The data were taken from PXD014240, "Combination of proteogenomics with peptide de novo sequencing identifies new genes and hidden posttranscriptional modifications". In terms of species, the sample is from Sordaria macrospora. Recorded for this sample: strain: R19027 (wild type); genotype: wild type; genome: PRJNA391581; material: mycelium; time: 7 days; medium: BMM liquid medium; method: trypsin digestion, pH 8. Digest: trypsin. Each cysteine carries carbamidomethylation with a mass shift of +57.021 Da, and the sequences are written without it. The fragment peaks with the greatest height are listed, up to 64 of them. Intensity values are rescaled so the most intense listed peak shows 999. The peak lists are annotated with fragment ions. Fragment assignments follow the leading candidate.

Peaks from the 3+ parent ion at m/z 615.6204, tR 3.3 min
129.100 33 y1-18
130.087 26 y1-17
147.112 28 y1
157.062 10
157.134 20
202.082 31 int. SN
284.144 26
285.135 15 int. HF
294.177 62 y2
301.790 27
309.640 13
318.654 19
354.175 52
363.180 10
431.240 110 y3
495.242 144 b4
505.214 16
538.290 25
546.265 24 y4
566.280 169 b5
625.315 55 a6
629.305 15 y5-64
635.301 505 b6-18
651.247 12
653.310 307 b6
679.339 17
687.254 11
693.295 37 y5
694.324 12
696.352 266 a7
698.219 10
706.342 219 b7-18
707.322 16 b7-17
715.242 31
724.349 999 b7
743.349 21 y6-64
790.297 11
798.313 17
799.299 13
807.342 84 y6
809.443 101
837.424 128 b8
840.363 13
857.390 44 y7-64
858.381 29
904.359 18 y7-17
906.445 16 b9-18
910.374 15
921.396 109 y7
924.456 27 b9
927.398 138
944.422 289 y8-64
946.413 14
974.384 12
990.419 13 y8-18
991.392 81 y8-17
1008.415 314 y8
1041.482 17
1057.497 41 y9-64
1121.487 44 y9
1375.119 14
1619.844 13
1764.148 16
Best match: RHSNASAISNNM[Oxidation]DHFK
Posterior probability: 0.99
Modifications: oxidation on M12
Formula: C75H117N27O26S
Monoisotopic mass: 1843.8384 Da
Matched intensity: 85%
Bond coverage: 12 of 15
From protein: Hyaluronan/mRNA-binding protein domain-containing protein (SMACR_05573, A0A8S8ZAA4)
Protein positions: 74-89
Protein's organism: Sordaria macrospora
Order taken from the database: R1-N4